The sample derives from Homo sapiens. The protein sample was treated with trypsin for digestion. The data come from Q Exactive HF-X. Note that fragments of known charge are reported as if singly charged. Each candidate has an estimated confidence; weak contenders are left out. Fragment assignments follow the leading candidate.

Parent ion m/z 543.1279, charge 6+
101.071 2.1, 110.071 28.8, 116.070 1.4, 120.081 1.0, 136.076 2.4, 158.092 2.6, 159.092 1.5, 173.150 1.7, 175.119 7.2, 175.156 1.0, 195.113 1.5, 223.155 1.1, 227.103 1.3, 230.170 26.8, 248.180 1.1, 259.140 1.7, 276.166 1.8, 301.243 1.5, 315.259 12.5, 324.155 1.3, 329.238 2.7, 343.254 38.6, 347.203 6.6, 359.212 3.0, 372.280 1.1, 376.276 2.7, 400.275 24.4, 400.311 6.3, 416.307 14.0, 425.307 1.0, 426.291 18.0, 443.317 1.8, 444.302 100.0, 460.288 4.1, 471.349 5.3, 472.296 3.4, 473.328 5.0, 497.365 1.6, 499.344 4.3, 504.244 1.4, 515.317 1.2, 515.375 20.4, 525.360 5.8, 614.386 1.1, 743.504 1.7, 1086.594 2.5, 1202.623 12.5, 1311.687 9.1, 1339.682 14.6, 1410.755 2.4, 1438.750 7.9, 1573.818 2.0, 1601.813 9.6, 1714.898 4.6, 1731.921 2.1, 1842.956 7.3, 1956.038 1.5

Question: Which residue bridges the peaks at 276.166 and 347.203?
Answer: Delta = 71.037; match: alanine (A) (residue mass 71.037).

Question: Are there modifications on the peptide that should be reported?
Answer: Affirmative: a TMT 6/10/11-plex tag on the N-terminus, carbamidomethylation on C2 and a TMT 6/10/11-plex tag on K6.

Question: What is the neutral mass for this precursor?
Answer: Applying (m/z − 1.00728) × 6 yields 3252.724 Da.

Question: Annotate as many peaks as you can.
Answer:
y_1 +R 175.119
y_2 +T 276.166
y_3 +A 347.203
y_4 +L 460.288
b_3 +[TMT6plex]-GC[Carbamidomethyl]G 504.244
b_7 1202.623
b_8 +H 1339.682
b_9 +V 1438.750
b_10 +Y 1601.813
b_11 +L 1714.898
b_12 +Q 1842.956
b_13 +L 1956.038
y_1-NH3 158.092
y_2-NH3 259.140
a_8 1311.687
a_9 1410.755
a_10 1573.818
internal-PPE 324.155
imm. Q 101.071
imm. H 110.071
imm. Y 136.076
cleaved tag 230.170

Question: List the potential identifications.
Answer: [TMT6plex]-GC[Carbamidomethyl]GPEK[TMT6plex]DHVYLQLHHLPPEQLATR
Chance of being right: 99%

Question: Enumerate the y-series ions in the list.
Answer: y1, y2, y3 and y4.

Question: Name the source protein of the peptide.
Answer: Succinate dehydrogenase [ubiquinone] flavoprotein subunit, mitochondrial (SDHA, P31040), residues 356 to 379.

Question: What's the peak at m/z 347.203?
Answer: m/z 347.203: y_3, the last 3 residues (ATR), charge 1+.

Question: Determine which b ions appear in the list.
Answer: b3, b7, b8, b9, b10, b11, b12 and b13.